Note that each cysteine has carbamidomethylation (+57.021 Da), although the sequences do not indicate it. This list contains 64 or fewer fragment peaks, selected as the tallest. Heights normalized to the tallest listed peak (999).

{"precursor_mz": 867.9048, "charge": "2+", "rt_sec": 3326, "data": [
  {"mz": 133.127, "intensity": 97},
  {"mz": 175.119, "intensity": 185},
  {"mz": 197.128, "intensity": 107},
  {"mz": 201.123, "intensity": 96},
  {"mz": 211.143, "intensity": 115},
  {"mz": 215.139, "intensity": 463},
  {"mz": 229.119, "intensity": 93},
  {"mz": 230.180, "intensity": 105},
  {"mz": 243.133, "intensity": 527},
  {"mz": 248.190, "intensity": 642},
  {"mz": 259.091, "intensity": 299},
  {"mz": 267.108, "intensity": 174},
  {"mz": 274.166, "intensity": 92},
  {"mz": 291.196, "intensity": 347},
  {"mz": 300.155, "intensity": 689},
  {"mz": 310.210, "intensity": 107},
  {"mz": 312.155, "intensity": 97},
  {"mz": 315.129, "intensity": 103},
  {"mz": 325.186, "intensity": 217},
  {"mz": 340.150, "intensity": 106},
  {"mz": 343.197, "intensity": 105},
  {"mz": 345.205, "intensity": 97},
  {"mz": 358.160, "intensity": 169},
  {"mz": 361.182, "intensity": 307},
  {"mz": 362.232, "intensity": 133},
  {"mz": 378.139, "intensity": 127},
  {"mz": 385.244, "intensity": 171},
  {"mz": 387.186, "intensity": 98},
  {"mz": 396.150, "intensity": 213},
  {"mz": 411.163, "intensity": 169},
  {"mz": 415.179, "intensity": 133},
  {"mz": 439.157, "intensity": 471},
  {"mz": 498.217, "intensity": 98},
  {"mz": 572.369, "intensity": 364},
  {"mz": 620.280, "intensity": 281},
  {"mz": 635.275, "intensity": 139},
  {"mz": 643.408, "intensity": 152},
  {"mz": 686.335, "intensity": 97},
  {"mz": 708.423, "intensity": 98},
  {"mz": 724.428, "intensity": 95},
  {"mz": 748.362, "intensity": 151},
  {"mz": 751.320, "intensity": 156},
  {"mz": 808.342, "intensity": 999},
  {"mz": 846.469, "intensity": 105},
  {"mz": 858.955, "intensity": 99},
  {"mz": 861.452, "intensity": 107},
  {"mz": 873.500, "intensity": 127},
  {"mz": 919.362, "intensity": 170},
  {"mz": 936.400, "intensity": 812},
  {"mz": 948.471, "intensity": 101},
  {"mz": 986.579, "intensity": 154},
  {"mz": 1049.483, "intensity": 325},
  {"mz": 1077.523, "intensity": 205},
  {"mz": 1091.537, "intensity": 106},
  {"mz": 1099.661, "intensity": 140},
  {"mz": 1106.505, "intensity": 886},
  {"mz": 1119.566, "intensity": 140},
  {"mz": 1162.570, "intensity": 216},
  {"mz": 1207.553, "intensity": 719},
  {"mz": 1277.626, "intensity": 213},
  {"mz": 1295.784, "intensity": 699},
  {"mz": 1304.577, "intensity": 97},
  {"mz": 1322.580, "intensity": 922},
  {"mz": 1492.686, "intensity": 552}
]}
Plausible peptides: {"IEGLDTGLQGMCVGER": "90%"}
Theoretical neutral mass: 1733.8077 Da
Share of listed intensity explained: 52%
Backbone bonds with an ion: 12 of 15
Order not fixed by the main ion series: I1-E2, C12-V13, G14-E15
Annotation:
- 175.119: y1
- 201.123: internal-LD-CO
- 215.139: a2
- 229.119: internal-LD
- 243.133: b2
- 300.155: b3
- 361.182: y3
- 387.186: internal-GLDT
- 415.179: internal-EGLD
- 620.280: y5
- 686.335: b7
- 751.320: y6
- 808.342: y7
- 936.400: y8
- 1049.483: y9
- 1106.505: y10
- 1207.553: y11
- 1304.577: y12-H2O
- 1322.580: y12
- 1492.686: y14

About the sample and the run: In terms of species, the sample is from Homo sapiens. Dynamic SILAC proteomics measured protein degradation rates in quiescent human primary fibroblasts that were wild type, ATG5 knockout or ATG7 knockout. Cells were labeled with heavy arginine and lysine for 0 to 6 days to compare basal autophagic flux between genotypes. Conditions of this sample: strain: HCA2-hTert; material: primary fibroblasts; genotype: wild type; treatment: heavy SILAC labeling (13C6 Arg, 13C6 Lys); time: 4 days of labeling; medium: SILAC MEM with 15% dialyzed FBS; setting: confluent quiescent culture; fraction: 3. Fragmentation | HCD.